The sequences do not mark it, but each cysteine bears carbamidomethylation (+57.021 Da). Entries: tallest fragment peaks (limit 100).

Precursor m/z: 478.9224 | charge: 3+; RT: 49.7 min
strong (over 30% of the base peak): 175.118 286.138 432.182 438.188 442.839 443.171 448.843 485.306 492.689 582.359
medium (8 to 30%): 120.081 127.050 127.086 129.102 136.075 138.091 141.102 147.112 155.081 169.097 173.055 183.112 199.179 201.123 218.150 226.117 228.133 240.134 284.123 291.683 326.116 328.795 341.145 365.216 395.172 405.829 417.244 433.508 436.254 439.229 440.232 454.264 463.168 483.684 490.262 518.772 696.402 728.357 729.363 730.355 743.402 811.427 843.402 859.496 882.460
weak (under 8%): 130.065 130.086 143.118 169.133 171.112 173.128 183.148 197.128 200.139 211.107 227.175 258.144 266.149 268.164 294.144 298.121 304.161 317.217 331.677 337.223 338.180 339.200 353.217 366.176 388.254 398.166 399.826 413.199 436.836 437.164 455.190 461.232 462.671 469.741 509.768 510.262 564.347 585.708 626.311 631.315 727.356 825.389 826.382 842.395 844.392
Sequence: GDIIGPADNPPAVAK
Posterior probability: 99%
Mass error: -4.2 ppm; Intensity explained: 34%; Bond coverage: 13 of 14; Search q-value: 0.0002; Species: Nitrososphaera viennensis; Observed mass: 1433.745 Da; Order not fixed by the main ion series: G1-D2
Assignments:
147.112: y1
218.150: y2
317.217: y3
388.254: y4
485.306: y5
582.359: y6
291.683: y6++
696.402: y7
811.427: y8
882.460: y9
490.262: y10++
518.772: y11++
173.055: b2
286.138: b3
129.102: y1-H2O
130.086: y1-NH3
200.139: y2-H2O
201.123: y2-NH3
509.768: y11-H2O++
510.262: y11-NH3++
258.144: a3
226.117: int GPA
266.149: int PPA
268.164: int IGP
284.123: int PAD
339.200: int IGPA
341.145: int GPAD
365.216: int PPAV
398.166: int PADN
436.254: int PPAVA

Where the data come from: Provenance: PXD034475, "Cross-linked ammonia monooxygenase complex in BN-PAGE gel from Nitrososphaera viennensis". The sample is from Nitrososphaera viennensis EN76. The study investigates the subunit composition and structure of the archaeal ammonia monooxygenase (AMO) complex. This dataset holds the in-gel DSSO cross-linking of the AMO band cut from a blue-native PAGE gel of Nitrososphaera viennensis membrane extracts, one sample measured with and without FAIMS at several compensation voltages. Sample details: strain: EN76; material: membrane protein complex (ammonia monooxygenase band); treatment: DSSO cross-linking; medium: freshwater medium with ammonium chloride and pyruvate, continuous culture; extract: DDM membrane extract, BN-PAGE band 7. Digestion: trypsin. Spectra from Q Exactive HF, fragmentation method HCD.